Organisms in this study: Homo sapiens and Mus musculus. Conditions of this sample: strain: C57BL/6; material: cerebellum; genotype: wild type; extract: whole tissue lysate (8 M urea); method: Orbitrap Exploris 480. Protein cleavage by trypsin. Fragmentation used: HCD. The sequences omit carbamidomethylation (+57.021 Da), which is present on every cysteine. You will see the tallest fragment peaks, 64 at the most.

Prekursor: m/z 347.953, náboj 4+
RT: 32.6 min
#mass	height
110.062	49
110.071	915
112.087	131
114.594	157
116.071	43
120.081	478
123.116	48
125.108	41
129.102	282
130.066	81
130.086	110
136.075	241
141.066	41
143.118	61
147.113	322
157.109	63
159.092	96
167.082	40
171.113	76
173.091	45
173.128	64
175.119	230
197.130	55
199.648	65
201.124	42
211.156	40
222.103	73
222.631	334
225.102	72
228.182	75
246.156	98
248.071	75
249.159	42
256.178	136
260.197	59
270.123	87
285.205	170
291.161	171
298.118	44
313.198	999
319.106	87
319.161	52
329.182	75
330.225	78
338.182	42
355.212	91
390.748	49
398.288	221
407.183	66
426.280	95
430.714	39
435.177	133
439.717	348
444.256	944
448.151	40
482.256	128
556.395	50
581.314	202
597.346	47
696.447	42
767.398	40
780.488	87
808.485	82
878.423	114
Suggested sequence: RVGIIT(-h2o)WHPTAR
Conf.: 85%
Close rivals: -
Mods: dehydration on T6
Elemental formula: C64H101N21O14
Matched intensity: 65%
Cleavages seen: 8 of 11
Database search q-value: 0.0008
From protein: Coronin-1B (Coro1b, Q9WUM3)
Protein's organism: Mus musculus
Residues whose order the peaks leave open: R1-V2, I5-T6, P9-T10
Peak labels:
110.071	H immonium
112.087	R-NH3 immonium
120.081	b2-NH3^2
143.118	internal GI-CO
157.109	y1-H2O
159.092	W immonium
171.113	internal GI
173.091	internal TA
175.119	y1
197.130	internal IT(-h2o)
222.631	y4^2
228.182	a2
246.156	y2
256.178	b2
270.123	internal T(-h2o)W
285.205	a3
291.161	y5^2
313.198	b3
398.288	a4
407.183	internal T(-h2o)WH
426.280	b4
444.256	y4
482.256	y8^2
581.314	y5
767.398	y6
780.488	a7
808.485	b7